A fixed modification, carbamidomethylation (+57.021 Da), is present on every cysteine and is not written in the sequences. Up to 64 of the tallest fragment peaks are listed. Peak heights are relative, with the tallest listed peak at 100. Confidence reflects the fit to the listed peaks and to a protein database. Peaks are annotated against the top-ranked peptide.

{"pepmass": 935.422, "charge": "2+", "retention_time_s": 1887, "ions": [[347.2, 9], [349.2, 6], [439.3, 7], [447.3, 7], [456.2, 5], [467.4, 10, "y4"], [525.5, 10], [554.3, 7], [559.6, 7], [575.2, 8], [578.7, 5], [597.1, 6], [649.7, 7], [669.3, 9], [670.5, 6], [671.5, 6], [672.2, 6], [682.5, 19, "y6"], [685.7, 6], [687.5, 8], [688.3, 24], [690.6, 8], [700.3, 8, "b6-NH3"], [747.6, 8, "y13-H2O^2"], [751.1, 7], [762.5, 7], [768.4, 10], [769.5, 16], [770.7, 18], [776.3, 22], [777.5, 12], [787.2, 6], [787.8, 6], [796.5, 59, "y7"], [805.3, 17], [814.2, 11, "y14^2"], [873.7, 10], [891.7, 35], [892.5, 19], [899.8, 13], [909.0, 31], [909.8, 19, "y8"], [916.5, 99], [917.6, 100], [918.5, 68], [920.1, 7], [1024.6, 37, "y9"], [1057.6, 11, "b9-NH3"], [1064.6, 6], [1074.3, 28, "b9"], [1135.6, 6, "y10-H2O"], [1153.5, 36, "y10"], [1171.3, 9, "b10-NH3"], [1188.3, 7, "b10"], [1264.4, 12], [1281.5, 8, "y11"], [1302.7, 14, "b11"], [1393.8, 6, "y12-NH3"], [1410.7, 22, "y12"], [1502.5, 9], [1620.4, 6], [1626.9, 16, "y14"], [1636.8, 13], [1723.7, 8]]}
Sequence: NEDTEQEDINNTNLSK(+6.02)
Confidence in the match: 0.99
Elemental formula: C67[13C]6H118N22O35 | Share of listed intensity explained: 32% | Cleavages seen: 10 of 15 | Precursor neutral mass: 1868.829 Da | Stretches of unproven order: N1-E2, D3-T4, N13-K16

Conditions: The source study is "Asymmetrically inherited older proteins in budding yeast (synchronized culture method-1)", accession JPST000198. Organism: Saccharomyces cerevisiae. Conditions of this sample: material: daughter cells; treatment: alpha-factor synchronization; time: one cell cycle after G1 release; fraction: fraction 1. Digestion: trypsin. The instrument used was LTQ Orbitrap. The fragment scans are low resolution (about ±0.5 m/z).